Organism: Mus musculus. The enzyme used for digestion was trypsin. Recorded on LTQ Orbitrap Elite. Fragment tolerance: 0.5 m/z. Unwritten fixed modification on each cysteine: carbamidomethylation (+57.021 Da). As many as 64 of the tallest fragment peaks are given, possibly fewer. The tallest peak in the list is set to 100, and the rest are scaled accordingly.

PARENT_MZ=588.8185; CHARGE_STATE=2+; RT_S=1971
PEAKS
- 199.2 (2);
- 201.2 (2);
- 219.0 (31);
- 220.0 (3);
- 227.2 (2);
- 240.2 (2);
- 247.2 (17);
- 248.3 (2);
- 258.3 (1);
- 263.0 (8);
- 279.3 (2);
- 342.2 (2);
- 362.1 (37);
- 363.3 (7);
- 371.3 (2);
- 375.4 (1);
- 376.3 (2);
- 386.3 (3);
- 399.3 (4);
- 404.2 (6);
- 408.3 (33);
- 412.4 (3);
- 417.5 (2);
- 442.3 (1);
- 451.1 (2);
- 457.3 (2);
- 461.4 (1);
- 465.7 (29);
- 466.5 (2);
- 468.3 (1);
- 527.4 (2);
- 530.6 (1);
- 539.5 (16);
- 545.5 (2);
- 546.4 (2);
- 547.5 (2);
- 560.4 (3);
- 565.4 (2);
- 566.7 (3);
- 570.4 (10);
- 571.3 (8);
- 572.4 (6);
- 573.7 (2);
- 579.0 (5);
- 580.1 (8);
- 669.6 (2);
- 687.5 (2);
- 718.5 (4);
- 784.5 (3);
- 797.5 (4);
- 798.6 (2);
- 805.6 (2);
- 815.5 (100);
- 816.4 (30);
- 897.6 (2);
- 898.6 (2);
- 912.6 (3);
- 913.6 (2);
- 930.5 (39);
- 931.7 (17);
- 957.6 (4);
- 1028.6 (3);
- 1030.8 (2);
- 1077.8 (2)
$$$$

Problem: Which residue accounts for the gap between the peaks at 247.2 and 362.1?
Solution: Measured gap 114.9 versus residue mass 115.0: a match to aspartate (D).

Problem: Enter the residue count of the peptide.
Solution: A total of 11 residues.

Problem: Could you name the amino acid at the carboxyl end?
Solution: K, that is, lysine.

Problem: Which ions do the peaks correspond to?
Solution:
y8: 815.5
y9: 930.5
b3: 362.1
y8²⁺: 408.3
a2: 219.0
y8+i: 816.4
y9²⁺: 465.7
b2: 247.2
y10²⁺: 539.5
b5-H2O: 570.4
prec-H2O²⁺: 580.1
b3+i: 363.3
y4: 404.2
y7: 718.5
y8-H2O: 797.5
y9-H2O: 912.6
y4-H2O: 386.3
y8-H2O+i: 798.6
y9-H2O+i: 913.6

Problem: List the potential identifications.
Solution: VFDPEGKGSLK (very strong, 99%)